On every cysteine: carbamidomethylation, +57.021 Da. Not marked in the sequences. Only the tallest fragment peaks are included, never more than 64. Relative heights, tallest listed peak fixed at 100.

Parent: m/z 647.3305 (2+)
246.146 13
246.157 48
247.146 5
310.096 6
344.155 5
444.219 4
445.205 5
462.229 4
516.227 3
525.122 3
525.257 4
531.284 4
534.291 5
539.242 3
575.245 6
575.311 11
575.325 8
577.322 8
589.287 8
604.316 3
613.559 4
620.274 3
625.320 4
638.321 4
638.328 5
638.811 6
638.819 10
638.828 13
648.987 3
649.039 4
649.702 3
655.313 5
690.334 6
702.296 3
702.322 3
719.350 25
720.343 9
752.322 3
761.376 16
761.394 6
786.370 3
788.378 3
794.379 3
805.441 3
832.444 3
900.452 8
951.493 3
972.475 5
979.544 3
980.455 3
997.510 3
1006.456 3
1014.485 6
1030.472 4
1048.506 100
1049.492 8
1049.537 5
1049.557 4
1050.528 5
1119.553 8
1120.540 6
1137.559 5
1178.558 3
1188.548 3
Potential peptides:
- VYNRADITDAR - high
Mods: none
Calculated mass: 1292.6473 Da
Share of listed intensity explained: 57%
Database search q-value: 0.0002
Source protein: Uncharacterized protein (NEF87_000420, A0ABY6HL61)
Protein positions: 27-37
Organism: Candidatus Lokiarchaeum
Residues the ladder does not order: V1-R4, T8-D9
Labelled peaks:
246.146 13 unknown
246.157 48 y2+
247.146 5 unknown
310.096 6 unknown
344.155 5 y3-NH3+
444.219 4 y4-H2O+
445.205 5 y4-NH3+
462.229 4 y4+
516.227 3 unknown
525.122 3 unknown
525.257 4 unknown
531.284 4 unknown
534.291 5 unknown
539.242 3 unknown
575.245 6 unknown
575.311 11 y5+
575.325 8 unknown
577.322 8 unknown
589.287 8 y10-NH3++
604.316 3 b5+
613.559 4 unknown
620.274 3 unknown
625.320 4 unknown
638.321 4 unknown
638.328 5 precursor-H2O++
638.811 6 unknown
638.819 10 precursor-NH3++
638.828 13 unknown
648.987 3 unknown
649.039 4 unknown
649.702 3 unknown
655.313 5 unknown
690.334 6 y6+
702.296 3 unknown
702.322 3 b6-NH3+
719.350 25 b6+
720.343 9 unknown
752.322 3 unknown
761.376 16 y7+
761.394 6 unknown
786.370 3 unknown
788.378 3 unknown
794.379 3 unknown
805.441 3 unknown
832.444 3 b7+
900.452 8 y8-NH3+
951.493 3 unknown
972.475 5 unknown
979.544 3 unknown
980.455 3 unknown
997.510 3 unknown
1006.456 3 unknown
1014.485 6 y9-NH3+
1030.472 4 unknown
1048.506 100 b9+
1049.492 8 unknown
1049.537 5 unknown
1049.557 4 unknown
1050.528 5 unknown
1119.553 8 b10+
1120.540 6 unknown
1137.559 5 unknown
1178.558 3 unknown
1188.548 3 unknown

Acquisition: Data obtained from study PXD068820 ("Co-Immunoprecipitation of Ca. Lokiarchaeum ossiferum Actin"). In terms of species, the sample is from Candidatus Lokiarchaeum ossiferum. The enzyme used for digestion was trypsin. Source instrument: timsTOF HT.